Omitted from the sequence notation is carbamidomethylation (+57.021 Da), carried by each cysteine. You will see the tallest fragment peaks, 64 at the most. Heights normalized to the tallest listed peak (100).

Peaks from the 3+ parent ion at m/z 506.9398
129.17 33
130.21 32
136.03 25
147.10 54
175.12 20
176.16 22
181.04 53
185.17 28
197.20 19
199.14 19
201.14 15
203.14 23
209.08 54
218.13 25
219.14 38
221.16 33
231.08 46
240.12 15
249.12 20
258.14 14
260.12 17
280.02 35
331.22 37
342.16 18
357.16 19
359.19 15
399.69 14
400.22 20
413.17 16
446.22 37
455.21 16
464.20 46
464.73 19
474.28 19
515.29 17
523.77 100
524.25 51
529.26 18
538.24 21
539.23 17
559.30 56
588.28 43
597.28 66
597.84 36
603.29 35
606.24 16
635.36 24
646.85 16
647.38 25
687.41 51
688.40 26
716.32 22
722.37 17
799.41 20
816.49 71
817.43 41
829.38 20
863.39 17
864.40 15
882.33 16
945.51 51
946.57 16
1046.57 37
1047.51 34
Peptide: EPVFTEEKLDLAK - 99%
Calculated mass: 1517.7977 Da
Explained intensity: 47%
Cleavages seen: 11 of 12
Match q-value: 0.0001
From protein: Peptidase M16-like (Tery_2774, Q110W7)
Residues: 165-177
Taxon: Trichodesmium erythraeum
Precursor neutral mass: 1517.798 Da
Order not fixed by the main ion series: E1-P2
Fragment annotation:
y9++: 523.77
y7: 816.49
y10++: 597.28
y5: 559.30
y1: 147.10
b2-H2O: 209.08
y6: 687.41
y8: 945.51
y12+++ or y8-H2O++: 464.20
y7 13C: 817.43
y9: 1046.57
y3: 331.22
y4: 446.22
y1-H2O: 129.17
y6 13C: 688.40
y2: 218.13
y7-NH3: 799.41
a2: 199.14
y8 13C: 946.57
b4-H2O: 455.21
y11++: 646.85
y2-NH3: 201.14
y7-H2O++: 399.69

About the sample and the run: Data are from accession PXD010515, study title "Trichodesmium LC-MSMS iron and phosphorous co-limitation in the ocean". The material is from Trichodesmium erythraeum IMS101. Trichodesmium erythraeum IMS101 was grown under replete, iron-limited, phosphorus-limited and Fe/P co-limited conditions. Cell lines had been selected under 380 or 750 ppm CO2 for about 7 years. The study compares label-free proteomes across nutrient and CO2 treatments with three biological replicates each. Sample details: strain: IMS101. The protease here was trypsin. The peptides were measured on Orbitrap Fusion. Fragments were measured at unit resolution, so match them within 0.5 m/z.